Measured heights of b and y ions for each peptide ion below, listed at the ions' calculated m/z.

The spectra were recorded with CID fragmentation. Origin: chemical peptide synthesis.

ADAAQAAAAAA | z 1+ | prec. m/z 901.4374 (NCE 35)
528.241/3% <b_6>
599.278/6% <b_7>
670.315/18% <b_8>
741.353/56% <b_9>
812.390/100% <b_10>

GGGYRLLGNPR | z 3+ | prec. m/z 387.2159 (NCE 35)
115.050/4% <b_2>
136.589/3% <y_2++>
172.072/4% <b_3>
175.119/2% <y_1>
193.611/1% <y_3++>
222.122/2% <y_4++>
272.172/10% <y_2>
278.664/5% <y_5++>
302.664/8% <b_6++>
335.135/2% <b_4>
359.206/79% <b_7++>
413.256/11% <y_7++>
443.236/91% <y_4>
444.738/24% <b_9++>
491.236/6% <b_5>
494.788/23% <y_8++>
523.299/100% <y_9++>
551.809/3% <y_10++>
556.320/7% <y_5>
604.320/6% <b_6>
717.404/3% <b_7>

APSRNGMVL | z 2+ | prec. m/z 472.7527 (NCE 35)
169.097/2% <b_2>
231.170/21% <y_2>
357.671/23% <b_7++>
362.211/2% <y_3>
388.708/2% <y_7++>
407.205/100% <b_8++>
412.230/9% <b_4>
437.234/31% <y_8++>
526.273/3% <b_5>
583.295/3% <b_6>
689.376/1% <y_6>
714.335/52% <b_7>
776.408/10% <y_7>
813.404/28% <b_8>

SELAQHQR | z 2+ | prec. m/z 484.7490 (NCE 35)
175.119/68% <y_1>
217.082/44% <b_2>
303.178/48% <y_2>
320.170/20% <y_5++>
330.166/32% <b_3>
376.712/100% <y_6++>
401.203/24% <b_4>
440.236/72% <y_3>
441.233/28% <y_7++>
529.262/4% <b_5>
568.295/52% <y_4>
639.332/68% <y_5>
666.321/32% <b_6>
752.416/36% <y_6>
794.379/60% <b_7>